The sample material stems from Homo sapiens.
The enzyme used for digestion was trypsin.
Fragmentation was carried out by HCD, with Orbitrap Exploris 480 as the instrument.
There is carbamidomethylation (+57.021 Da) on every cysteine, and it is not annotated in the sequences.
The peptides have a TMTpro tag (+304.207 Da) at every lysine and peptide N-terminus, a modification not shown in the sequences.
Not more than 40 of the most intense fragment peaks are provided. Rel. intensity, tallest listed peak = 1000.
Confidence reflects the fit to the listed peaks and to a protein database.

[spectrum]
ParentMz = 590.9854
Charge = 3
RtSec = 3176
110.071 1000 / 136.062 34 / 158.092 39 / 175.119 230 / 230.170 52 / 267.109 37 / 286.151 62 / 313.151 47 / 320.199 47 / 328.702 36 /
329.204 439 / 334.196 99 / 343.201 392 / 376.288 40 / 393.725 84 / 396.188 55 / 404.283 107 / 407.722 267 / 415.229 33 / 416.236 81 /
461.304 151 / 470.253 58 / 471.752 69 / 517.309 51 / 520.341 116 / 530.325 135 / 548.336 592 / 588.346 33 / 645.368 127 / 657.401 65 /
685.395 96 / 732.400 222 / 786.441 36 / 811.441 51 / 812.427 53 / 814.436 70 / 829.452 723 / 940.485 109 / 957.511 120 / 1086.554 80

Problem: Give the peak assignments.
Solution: 175.119 (y1); 517.309 (y4); 588.346 (y5); 645.368 (y6); 732.400 (y7); 829.452 (y8); 415.229 (y8^2); 957.511 (y9); 1086.554 (y10); 404.283 (b1); 461.304 (b2); 548.336 (b3); 685.395 (b4); 343.201 (b4^2); 814.436 (b5); 407.722 (b5^2); 471.752 (b6^2); 158.092 (y1-NH3); 286.151 (y2-NH3); 811.441 (y8-H2O); 812.427 (y8-NH3); 940.485 (y9-NH3); 470.253 (y9-H2O^2); 530.325 (b3-H2O); 334.196 (b4-H2O^2); 376.288 (a1); 520.341 (a3); 657.401 (a4); 786.441 (a5); 267.109 (int(HE)); 313.151 (int(QPS)); 110.071 (immonium H)

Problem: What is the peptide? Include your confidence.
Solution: VGSHEQPSGATLQR (very high, 99%)

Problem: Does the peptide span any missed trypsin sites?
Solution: Missed sites: 0.

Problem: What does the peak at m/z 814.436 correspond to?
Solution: That's b5 at m/z 814.436, in other words the first 5 residues (VGSHE), charge 1+.